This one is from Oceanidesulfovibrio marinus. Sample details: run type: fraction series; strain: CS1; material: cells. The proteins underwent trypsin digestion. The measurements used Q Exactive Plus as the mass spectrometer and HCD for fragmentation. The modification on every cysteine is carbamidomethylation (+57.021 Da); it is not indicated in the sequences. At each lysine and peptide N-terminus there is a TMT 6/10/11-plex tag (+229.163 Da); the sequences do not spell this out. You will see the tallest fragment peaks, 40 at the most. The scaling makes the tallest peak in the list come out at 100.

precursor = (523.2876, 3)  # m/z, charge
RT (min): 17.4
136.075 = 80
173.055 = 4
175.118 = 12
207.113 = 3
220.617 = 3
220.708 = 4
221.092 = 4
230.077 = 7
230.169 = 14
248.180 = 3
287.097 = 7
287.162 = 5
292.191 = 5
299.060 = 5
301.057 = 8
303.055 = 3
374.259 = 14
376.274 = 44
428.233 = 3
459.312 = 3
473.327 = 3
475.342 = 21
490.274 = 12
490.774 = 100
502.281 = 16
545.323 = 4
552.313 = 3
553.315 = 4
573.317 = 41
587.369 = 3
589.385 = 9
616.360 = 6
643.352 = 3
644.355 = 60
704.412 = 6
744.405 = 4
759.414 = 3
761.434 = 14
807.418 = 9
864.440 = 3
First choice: SGGAAAYGDNVK [99%]
Modifications: only the fixed ones
Elemental formula: C62[13C]8H112N16[15N]2O22
Monoisotopic mass: 1566.8408 Da
Precursor mass error: +0.1 ppm
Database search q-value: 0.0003
Interpreted peaks: {"136.075": "Y immonium", "173.055": "int GD", "221.092": "int YG", "230.077": "int DN", "230.169": "tag ion", "287.097": "int GDN", "376.274": "y1", "475.342": "y2", "502.281": "b4", "545.323": "a5", "573.317": "b5", "589.385": "y3", "616.360": "a6", "644.355": "b6", "704.412": "y4", "744.405": "y5-NH3", "761.434": "y5", "807.418": "b7", "864.440": "b8"}